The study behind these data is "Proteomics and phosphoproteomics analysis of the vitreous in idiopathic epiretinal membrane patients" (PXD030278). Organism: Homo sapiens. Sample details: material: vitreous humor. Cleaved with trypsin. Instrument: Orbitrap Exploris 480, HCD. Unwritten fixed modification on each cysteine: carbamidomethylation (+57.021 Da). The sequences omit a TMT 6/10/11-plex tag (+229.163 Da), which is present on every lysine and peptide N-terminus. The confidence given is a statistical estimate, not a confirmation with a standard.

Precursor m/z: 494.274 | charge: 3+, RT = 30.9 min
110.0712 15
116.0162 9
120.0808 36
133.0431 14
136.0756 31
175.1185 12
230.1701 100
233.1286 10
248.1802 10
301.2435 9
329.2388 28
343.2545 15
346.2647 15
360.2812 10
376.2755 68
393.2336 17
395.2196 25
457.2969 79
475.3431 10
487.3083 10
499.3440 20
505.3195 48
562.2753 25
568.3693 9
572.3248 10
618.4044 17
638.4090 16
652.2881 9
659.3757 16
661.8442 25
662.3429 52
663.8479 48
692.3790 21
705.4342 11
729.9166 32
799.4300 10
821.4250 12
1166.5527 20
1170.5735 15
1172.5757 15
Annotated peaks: 376.2755 y1 +K, 475.3431 y2 +V, 638.4090 y3 +Y, 395.2196 y4++ +E[+21.9819], 393.2336 b1 +Y, 692.3790 b4 +LGE, 136.0756 immonium Y, 230.1701 cleaved tag
Call: YLGEEYVK, carrying a sodium ion in place of a proton (+21.982 Da) at an undetermined site
Probability: 90%
Taxon: Homo sapiens
Precursor neutral mass: 1479.800 Da